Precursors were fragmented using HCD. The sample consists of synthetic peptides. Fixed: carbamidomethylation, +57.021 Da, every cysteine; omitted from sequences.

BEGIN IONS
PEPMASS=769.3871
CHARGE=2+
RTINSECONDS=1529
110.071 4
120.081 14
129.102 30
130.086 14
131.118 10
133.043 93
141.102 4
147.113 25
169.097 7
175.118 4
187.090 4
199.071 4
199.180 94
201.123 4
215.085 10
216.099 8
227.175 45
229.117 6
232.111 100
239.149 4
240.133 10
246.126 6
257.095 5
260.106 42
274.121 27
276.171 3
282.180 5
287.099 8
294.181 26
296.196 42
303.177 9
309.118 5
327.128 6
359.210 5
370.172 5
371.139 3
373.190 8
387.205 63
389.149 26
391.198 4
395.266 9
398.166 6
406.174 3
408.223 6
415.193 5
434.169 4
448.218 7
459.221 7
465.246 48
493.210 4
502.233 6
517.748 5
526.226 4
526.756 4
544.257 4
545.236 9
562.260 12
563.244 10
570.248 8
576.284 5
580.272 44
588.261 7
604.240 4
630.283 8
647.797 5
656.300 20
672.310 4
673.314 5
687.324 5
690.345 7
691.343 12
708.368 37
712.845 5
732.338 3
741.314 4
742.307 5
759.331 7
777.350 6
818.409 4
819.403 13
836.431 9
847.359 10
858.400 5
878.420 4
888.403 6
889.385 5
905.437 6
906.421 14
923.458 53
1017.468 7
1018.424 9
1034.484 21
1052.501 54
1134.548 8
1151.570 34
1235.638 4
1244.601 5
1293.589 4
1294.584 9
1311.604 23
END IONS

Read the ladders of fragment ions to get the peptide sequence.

A precursor at m/z 769.3871 with charge 2+ means a neutral mass of 1536.760 Da.

y series, C-terminal end first, starting from the mass of water plus a proton (19.018):
y1 147.113: +128.095 = K
y2 294.181: +147.068 = F
y3 408.223: +114.042 = N
y4 465.246: +57.023 = G
y5 580.272: +115.026 = D
y6 708.368: +128.096 = K
y7 836.431: +128.063 = Q
y8 923.458: +87.027 = S
y9 1052.501: +129.043 = E
y10 1151.570: +99.069 = V
y11 1311.604: +160.034 = C(+57.02)
Delta mass, final y ion to intact peptide (MH+): 226.16 = possibly L/I + L/I

In the b series, reading runs from the N-terminus and begins at a proton (1.007):
b2 227.175: +226.168 = possibly L/I + L/I
b3 387.205: +160.030 = C(+57.02)
b(n) 1244.601: +857.396 = an unresolved gap
From the end of the b ladder to the whole peptide (MH+, less water): 275.16 = a gap that may be F + K (this step gives no order)

Reading, N- to C-terminus: {226.168}CVESQKDGNFK (unresolved stretches are given as masses).

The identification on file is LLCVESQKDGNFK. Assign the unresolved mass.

- LL: calculated 226.168, observed 226.168
The whole peptide comes to 1536.761 Da, against 1536.760 measured.

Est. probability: 0.99
Assigned peaks: 147.113 (y1+) | 294.181 (y2+) | 408.223 (y3+) | 465.246 (y4+) | 580.272 (y5+) | 708.368 (y6+) | 836.431 (y7+) | 923.458 (y8+) | 1052.501 (y9+) | 526.756 (y9++) | 1151.570 (y10+) | 576.284 (y10++) | 1311.604 (y11+) | 656.300 (y11++) | 712.845 (y12++) | 227.175 (b2+) | 387.205 (b3+) | 1244.601 (b11+) | 129.102 (y1-H2O+) | 130.086 (y1-NH3+) | 276.171 (y2-H2O+) | 391.198 (y3-NH3+) | 448.218 (y4-NH3+) | 562.260 (y5-H2O+) | 563.244 (y5-NH3+) | 691.343 (y6-NH3+) | 818.409 (y7-H2O+) | 819.403 (y7-NH3+) | 1034.484 (y9-H2O+) | 517.748 (y9-H2O++) | 1134.548 (y10-NH3+) | 1293.589 (y11-H2O+) | 1294.584 (y11-NH3+) | 687.324 (b12-H2O++) | 199.180 (a2+) | 359.210 (a3+) | 201.123 (int(VE-CO)) | 216.099 (int(SQ)) | 229.117 (int(VE)) | 232.111 (int(CV-CO)) | 246.126 (int(LC-CO)) | 260.106 (int(CV)) | 274.121 (int(LC)) | 287.099 (int(DGN)) | 371.139 (int(CVE-H2O)) | 373.190 (int(LCV)) | 389.149 (int(CVE)) | 415.193 (int(KDGN)) | 434.169 (int(DGNF)) | 459.221 (int(SQKD)) | 502.233 (int(LCVE)) | 120.081 (imm. F) | 133.043 (imm. C(cam))